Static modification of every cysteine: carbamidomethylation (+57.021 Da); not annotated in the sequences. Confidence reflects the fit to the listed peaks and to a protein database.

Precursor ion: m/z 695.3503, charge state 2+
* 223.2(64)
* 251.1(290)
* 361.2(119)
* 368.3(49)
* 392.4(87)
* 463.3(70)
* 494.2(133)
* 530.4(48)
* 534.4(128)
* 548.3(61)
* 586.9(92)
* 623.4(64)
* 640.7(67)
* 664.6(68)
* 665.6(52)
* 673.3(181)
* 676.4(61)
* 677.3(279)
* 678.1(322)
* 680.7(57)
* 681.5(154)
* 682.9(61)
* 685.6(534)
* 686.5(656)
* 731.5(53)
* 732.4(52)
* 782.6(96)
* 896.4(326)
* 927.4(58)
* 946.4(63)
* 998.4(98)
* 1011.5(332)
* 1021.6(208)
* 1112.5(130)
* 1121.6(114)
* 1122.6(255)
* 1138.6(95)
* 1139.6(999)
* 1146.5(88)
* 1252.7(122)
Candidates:
#1 HLQDNTFAANPR[Label:13C(6)] (confidence 99%)
Modifications: a heavy SILAC label on R12
Precursor mass error: -2.3 ppm
Intensity explained: 63%
Backbone bonds with an ion: 10 of 11
Protein match: Nuclear pore complex protein Nup85 (Nup85, Q8R480)
Protein's organism: Mus musculus
Order not fixed by the main ion series: P11-R12
Ions assigned:
* 223.2(64) = a(2)+
* 251.1(290) = b(2)+
* 361.2(119) = b(3)-H2O+
* 368.3(49) = none
* 392.4(87) = y(3)+
* 463.3(70) = y(4)+
* 494.2(133) = b(4)+
* 530.4(48) = none
* 534.4(128) = y(5)+
* 548.3(61) = none
* 586.9(92) = none
* 623.4(64) = none
* 640.7(67) = none
* 664.6(68) = y(6)-NH3+
* 665.6(52) = none
* 673.3(181) = none
* 676.4(61) = none
* 677.3(279) = none
* 678.1(322) = none
* 680.7(57) = none
* 681.5(154) = y(6)+
* 682.9(61) = none
* 685.6(534) = none
* 686.5(656) = p-H2O++
* 731.5(53) = none
* 732.4(52) = none
* 782.6(96) = y(7)+
* 896.4(326) = y(8)+
* 927.4(58) = b(8)+
* 946.4(63) = none
* 998.4(98) = b(9)+
* 1011.5(332) = y(9)+
* 1021.6(208) = none
* 1112.5(130) = b(10)+
* 1121.6(114) = y(10)-H2O+
* 1122.6(255) = y(10)-NH3+
* 1138.6(95) = none
* 1139.6(999) = y(10)+
* 1146.5(88) = none
* 1252.7(122) = y(11)+

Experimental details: The sample comes from Mus musculus. Sample details: strain: TtT/GF; material: cultured cells; silac mix: vehicle (light) and TGFβ (heavy); fraction: fraction 12. Digestion was done with trypsin. Mass spectrometer: LTQ Orbitrap. Fragment tolerance: 0.5 m/z.